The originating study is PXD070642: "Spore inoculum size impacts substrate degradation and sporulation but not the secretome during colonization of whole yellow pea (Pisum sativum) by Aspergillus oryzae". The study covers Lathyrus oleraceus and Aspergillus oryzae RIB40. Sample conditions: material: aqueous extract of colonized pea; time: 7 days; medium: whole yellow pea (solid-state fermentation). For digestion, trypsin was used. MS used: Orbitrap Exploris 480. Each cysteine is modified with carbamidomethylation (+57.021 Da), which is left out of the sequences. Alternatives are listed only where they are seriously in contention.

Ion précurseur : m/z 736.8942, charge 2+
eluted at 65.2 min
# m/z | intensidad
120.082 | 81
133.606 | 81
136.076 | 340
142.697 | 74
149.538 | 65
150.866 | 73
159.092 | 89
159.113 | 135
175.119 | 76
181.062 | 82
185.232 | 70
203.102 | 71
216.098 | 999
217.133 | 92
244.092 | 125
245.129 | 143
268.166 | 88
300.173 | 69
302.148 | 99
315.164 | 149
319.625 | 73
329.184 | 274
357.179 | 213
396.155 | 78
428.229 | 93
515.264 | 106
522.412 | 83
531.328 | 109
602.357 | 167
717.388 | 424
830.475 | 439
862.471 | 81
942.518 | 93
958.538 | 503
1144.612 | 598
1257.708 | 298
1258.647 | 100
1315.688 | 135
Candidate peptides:
1. SQIWQIDASGVIR 0.99
Calculated mass: 1471.7783 Da
Precursor error: -3.0 ppm
Matched intensity: 65%
Bonds covered: 8 of 12
Species: Aspergillus oryzae
Measured neutral mass: 1471.774 Da
Order taken from the database: S1-Q2, S9-I12
Peak labels:
159.092	imm W
175.119	y1
216.098	b2
300.173	int IW
329.184	b3
357.179	int QID
428.229	int QIW
515.264	b4
531.328	y5
602.357	y6
717.388	y7
830.475	y8
958.538	y9
1144.612	y10
1257.708	y11